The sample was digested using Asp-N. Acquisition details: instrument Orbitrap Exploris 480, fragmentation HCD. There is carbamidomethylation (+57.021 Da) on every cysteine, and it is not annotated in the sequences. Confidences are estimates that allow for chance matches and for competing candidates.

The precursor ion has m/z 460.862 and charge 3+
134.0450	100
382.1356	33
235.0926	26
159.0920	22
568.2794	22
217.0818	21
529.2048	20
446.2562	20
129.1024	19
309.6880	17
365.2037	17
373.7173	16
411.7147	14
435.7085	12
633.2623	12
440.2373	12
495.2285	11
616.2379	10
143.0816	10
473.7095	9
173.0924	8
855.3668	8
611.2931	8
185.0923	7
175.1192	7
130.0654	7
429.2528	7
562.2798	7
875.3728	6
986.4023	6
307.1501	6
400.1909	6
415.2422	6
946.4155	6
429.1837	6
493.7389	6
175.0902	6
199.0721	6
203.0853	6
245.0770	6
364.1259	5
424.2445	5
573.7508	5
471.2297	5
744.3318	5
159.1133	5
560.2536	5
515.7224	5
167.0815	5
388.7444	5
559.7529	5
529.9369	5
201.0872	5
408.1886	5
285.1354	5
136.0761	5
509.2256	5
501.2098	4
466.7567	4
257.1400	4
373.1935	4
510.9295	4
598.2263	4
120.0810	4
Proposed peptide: DEHFSKMAAETD
Certainty: confident, 99%
Next best: nothing close
Modifications: none
Bonds covered: 10 of 11
Neutral mass: 1379.564 Da
Peptide ends: one end was not made by the enzyme
Matched peaks:
  120.0810 immonium F
  134.0450 y1
  143.0816 int. AA
  173.0924 int. AE-CO
  175.0902 int. MA-CO
  201.0872 int. AE
  203.0853 int. MA
  217.0818 a2
  235.0926 y2
  245.0770 b2
  257.1400 int. HF-CO
  285.1354 int. HF
  364.1259 b3-H2O
  382.1356 b3
  429.1837 b7-H2O^2+
  473.7095 b8^2+
  501.2098 a4
  509.2256 b9^2+
  529.2048 b4
  559.7529 y10-H2O^2+
  560.2536 y10-H2O^2+ isotope
  573.7508 b10^2+
  598.2263 b5-H2O
  616.2379 b5
  744.3318 b6
  875.3728 b7
  946.4155 b8